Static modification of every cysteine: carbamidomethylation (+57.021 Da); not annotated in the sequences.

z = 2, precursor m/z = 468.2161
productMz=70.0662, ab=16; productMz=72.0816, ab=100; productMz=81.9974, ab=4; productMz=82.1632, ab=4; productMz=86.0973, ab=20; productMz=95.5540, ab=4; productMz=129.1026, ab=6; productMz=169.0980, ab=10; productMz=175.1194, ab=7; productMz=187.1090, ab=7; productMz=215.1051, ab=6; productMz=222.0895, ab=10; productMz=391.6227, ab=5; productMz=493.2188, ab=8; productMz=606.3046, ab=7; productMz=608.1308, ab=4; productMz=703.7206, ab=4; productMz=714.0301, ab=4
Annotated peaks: [(72.0816, "imm V"), (86.0973, "imm L/I"), (175.1194, "y1"), (187.1090, "a2"), (215.1051, "b2"), (493.2188, "y4"), (606.3046, "y5")]
Assignment: VDDICSAR
Match confidence: 99%
PTMs: only the fixed ones
Mass error: -0.2 ppm
Cleavages seen: 4 of 7
Protein match: T-complex protein 1 subunit gamma (SMACR_02519, A0A8S8ZL63)
Residues: 518-525
Organism: Sordaria macrospora
Measured neutral mass: 934.418 Da
Order not shown by the fragments: V1-D2, C5-A7

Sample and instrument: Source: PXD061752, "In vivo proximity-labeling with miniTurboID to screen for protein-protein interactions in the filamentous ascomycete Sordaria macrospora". Species: Sordaria macrospora. Proteins were digested with trypsin. For these measurements the instrument was Q Exactive HF. These are deconvoluted peaks, so an ion of higher charge, the precursor included, can appear at its 1+ m/z.